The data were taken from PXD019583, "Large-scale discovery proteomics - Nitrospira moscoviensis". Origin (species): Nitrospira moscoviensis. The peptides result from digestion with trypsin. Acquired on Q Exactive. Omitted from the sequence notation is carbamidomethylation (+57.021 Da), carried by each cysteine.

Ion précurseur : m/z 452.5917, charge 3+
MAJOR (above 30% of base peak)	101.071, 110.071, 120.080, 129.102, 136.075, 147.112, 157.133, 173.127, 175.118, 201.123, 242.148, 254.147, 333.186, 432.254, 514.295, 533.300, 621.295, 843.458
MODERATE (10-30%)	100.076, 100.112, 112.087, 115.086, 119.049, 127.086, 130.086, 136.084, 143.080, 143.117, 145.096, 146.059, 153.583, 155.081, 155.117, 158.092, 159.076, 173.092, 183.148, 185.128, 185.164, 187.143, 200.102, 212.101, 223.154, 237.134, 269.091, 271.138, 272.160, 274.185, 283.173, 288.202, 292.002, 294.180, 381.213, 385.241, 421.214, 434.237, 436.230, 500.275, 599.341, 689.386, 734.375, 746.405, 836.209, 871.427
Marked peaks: 175.12 (y1); 333.19 (y3); 432.25 (y4); 533.30 (y5); 689.39 (y7); 746.41 (y8); 843.46 (y9); 173.09 (b2); 272.16 (b3); 385.24 (b4); 158.09 (y1-17); 155.08 (b2-18); 254.15 (b3-18); 145.10 (a2); 212.10 (internal PGG); 101.07 (immonium Q); 112.09 (immonium R-17)
Peptide call: ATVLQPGGVTVSAR, probability 0.99
Molecular formula: C58H102N18O19 | Calculated monoisotopic mass: 1354.7569 Da | Bonds covered: 10 of 13 | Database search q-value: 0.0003 | Source protein: Beta sliding clamp (dnaN, A0A0K2G663) | Position in protein: 59-72 | Species: Nitrospira moscoviensis | Precursor neutral mass: 1354.753 Da | Stretches of unproven order: A1-T2, G8-V9, S12-A13